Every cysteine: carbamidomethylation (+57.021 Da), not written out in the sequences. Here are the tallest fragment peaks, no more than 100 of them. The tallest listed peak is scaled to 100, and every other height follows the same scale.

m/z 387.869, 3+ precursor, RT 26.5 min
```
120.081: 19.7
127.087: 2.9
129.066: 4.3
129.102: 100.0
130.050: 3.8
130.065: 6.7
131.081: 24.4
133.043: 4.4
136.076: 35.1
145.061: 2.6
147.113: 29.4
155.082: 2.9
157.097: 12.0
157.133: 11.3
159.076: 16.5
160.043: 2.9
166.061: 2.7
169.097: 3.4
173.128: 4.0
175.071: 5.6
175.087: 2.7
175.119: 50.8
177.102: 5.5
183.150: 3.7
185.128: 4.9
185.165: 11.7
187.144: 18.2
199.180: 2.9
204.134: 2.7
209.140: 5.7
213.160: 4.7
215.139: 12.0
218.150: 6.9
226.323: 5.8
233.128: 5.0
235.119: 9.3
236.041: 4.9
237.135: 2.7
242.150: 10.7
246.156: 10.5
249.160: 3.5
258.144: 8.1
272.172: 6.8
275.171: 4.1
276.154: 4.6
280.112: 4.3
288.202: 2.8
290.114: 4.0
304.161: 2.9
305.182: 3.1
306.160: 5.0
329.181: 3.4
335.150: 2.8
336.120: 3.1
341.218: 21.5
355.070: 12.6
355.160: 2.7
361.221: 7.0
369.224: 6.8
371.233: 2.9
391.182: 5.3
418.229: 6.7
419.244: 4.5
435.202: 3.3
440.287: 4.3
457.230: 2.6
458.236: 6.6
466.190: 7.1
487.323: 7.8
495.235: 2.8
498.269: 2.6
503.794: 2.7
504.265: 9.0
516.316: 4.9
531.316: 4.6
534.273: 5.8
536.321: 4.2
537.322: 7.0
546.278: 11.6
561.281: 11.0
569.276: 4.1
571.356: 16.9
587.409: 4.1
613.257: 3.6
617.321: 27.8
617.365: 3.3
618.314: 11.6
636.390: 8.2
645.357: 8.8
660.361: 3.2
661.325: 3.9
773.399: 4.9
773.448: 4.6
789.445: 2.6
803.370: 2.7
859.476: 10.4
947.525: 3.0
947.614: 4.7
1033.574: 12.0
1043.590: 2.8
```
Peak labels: 175.119 y1; 304.161 y2; 435.202 y3; 242.150 b2; 341.218 b3; 803.370 y6-H2O
Assignment: QLVEEKMER (90%)
Modified residues: none
Calculated monoisotopic mass: 1160.5860 Da
Share of listed intensity explained: 11%
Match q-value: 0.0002
Protein: Complexin 3 (Cplx3, D4ABY0)
Organism: Rattus norvegicus
Precursor neutral mass: 1160.585 Da

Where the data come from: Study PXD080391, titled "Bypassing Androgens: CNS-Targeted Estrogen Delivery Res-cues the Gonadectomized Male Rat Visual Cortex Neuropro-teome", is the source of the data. The sample analysed here came from Rattus norvegicus. Experimental condition: strain: Brown Norway; material: visual cortex. Digestion was done with trypsin. The instrument was Orbitrap Exploris 480.